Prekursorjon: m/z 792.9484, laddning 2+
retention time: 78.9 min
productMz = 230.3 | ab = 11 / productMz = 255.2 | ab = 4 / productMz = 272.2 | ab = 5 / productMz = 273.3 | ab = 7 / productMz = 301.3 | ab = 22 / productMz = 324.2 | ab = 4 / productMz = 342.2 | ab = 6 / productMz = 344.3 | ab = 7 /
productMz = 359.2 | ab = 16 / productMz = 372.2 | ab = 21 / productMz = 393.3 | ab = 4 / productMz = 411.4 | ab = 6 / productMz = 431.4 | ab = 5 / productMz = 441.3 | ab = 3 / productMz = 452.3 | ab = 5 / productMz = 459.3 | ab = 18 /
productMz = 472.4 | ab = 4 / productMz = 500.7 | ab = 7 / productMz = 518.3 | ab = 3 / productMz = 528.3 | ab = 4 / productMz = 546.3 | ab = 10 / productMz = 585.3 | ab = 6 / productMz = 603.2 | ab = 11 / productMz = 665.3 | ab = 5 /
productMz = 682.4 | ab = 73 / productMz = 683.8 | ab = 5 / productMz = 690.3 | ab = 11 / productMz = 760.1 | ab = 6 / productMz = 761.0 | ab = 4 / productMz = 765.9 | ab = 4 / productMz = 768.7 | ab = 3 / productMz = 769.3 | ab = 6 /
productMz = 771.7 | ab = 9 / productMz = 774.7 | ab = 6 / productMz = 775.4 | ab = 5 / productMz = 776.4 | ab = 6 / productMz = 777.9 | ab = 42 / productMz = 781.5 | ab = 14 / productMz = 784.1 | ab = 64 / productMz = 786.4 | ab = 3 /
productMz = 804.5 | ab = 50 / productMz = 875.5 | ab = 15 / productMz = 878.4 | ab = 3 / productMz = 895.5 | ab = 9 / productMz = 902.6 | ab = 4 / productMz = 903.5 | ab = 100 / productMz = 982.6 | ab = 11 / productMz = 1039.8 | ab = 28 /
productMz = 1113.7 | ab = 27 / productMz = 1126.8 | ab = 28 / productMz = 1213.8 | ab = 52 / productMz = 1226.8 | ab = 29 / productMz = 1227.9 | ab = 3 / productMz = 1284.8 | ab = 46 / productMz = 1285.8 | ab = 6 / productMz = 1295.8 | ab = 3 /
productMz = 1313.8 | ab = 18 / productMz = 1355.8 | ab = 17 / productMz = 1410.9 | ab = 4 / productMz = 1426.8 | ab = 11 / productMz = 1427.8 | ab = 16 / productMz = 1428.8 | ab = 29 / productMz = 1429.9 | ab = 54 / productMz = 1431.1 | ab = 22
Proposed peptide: [TMT6plex]-AASSGSNVPLISPR
P(correct): 0.99
Mods: a TMT 6/10/11-plex tag on the N-terminus
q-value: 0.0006
Measured neutral mass: 1583.882 Da
Residues whose order the peaks leave open: P9-L10
Peak assignments:
productMz = 230.3 | ab = 11 | annotation = ? / productMz = 255.2 | ab = 4 | annotation = y2-NH3 / productMz = 272.2 | ab = 5 | annotation = y2 / productMz = 273.3 | ab = 7 | annotation = a1 / productMz = 301.3 | ab = 22 | annotation = b1 / productMz = 324.2 | ab = 4 | annotation = ? / productMz = 342.2 | ab = 6 | annotation = y3-NH3 / productMz = 344.3 | ab = 7 | annotation = a2 /
productMz = 359.2 | ab = 16 | annotation = y3 / productMz = 372.2 | ab = 21 | annotation = b2 / productMz = 393.3 | ab = 4 | annotation = ? / productMz = 411.4 | ab = 6 | annotation = ? / productMz = 431.4 | ab = 5 | annotation = a3 / productMz = 441.3 | ab = 3 | annotation = b3-H2O / productMz = 452.3 | ab = 5 | annotation = ? / productMz = 459.3 | ab = 18 | annotation = b3 /
productMz = 472.4 | ab = 4 | annotation = y4 / productMz = 500.7 | ab = 7 | annotation = ? / productMz = 518.3 | ab = 3 | annotation = a4 / productMz = 528.3 | ab = 4 | annotation = b4-H2O / productMz = 546.3 | ab = 10 | annotation = b4 / productMz = 585.3 | ab = 6 | annotation = ? / productMz = 603.2 | ab = 11 | annotation = b5 / productMz = 665.3 | ab = 5 | annotation = y6-NH3 /
productMz = 682.4 | ab = 73 | annotation = y6 / productMz = 683.8 | ab = 5 | annotation = ? / productMz = 690.3 | ab = 11 | annotation = b6 / productMz = 760.1 | ab = 6 | annotation = ? / productMz = 761.0 | ab = 4 | annotation = ? / productMz = 765.9 | ab = 4 | annotation = ? / productMz = 768.7 | ab = 3 | annotation = ? / productMz = 769.3 | ab = 6 | annotation = ? /
productMz = 771.7 | ab = 9 | annotation = ? / productMz = 774.7 | ab = 6 | annotation = ? / productMz = 775.4 | ab = 5 | annotation = ? / productMz = 776.4 | ab = 6 | annotation = ? / productMz = 777.9 | ab = 42 | annotation = ? / productMz = 781.5 | ab = 14 | annotation = y7 / productMz = 784.1 | ab = 64 | annotation = prec-H2O++ / productMz = 786.4 | ab = 3 | annotation = b7-H2O /
productMz = 804.5 | ab = 50 | annotation = b7 / productMz = 875.5 | ab = 15 | annotation = a8 / productMz = 878.4 | ab = 3 | annotation = y8-NH3 / productMz = 895.5 | ab = 9 | annotation = y8 / productMz = 902.6 | ab = 4 | annotation = ? / productMz = 903.5 | ab = 100 | annotation = b8 / productMz = 982.6 | ab = 11 | annotation = y9 / productMz = 1039.8 | ab = 28 | annotation = y10 /
productMz = 1113.7 | ab = 27 | annotation = b10 / productMz = 1126.8 | ab = 28 | annotation = y11 / productMz = 1213.8 | ab = 52 | annotation = y12 / productMz = 1226.8 | ab = 29 | annotation = b11 / productMz = 1227.9 | ab = 3 | annotation = b11 isotope / productMz = 1284.8 | ab = 46 | annotation = y13 / productMz = 1285.8 | ab = 6 | annotation = ? / productMz = 1295.8 | ab = 3 | annotation = b12-H2O /
productMz = 1313.8 | ab = 18 | annotation = b12 / productMz = 1355.8 | ab = 17 | annotation = ? / productMz = 1410.9 | ab = 4 | annotation = b13 / productMz = 1426.8 | ab = 11 | annotation = ? / productMz = 1427.8 | ab = 16 | annotation = ? / productMz = 1428.8 | ab = 29 | annotation = ? / productMz = 1429.9 | ab = 54 | annotation = ? / productMz = 1431.1 | ab = 22 | annotation = ?

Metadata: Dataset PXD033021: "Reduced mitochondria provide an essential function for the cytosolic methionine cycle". Sample source (organism): Paratrimastix pyriformis. Sample details: material: cells; tmt channels: differential centrifugation subcellular fractions (LOPIT). Peptides were produced with trypsin as the protease. Instrument: Orbitrap Fusion; fragmentation: CID. Fragment masses are of low resolution, good to about 0.5 m/z.